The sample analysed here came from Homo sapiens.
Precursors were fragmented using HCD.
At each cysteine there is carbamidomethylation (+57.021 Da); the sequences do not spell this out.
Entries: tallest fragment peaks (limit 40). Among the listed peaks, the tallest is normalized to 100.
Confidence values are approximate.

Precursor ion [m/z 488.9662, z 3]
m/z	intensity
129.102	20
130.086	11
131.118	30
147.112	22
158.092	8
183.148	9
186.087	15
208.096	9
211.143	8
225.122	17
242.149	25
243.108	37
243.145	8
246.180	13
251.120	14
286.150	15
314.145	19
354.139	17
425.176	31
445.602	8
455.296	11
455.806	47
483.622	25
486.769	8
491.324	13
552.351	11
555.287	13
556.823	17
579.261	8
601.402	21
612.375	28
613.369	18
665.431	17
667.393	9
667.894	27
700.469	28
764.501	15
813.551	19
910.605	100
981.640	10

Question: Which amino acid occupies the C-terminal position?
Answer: L/I, that is, leucine or isoleucine.

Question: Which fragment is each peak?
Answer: y5 at 601.402; y6 at 700.469; y7 at 813.551; y8 at 910.605; y8^2 at 455.806; y9 at 981.640; y9^2 at 491.324; y12^2 at 612.375; b2 at 242.149; b6 at 555.287; b13^2 at 667.393; y13-NH3^2 at 667.894; b2-NH3 at 225.122; QG-CO internal at 158.092; PL-CO internal at 183.148; QG internal at 186.087; PL internal at 211.143; GAN internal at 243.108; NK internal at 243.145; GANA internal at 314.145; LVNK internal at 455.296; PLVNK internal at 552.351

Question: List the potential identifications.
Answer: IQGANAPLVNKKVI
Confidence: firm, 99%

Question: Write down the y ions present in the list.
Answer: y5, y6, y7, y8, y9 and y12.

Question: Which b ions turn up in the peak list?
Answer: b2, b6 and b13.

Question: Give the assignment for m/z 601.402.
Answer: That's y5 at m/z 601.402, in other words the last 5 residues (NKKVI), charge 1+.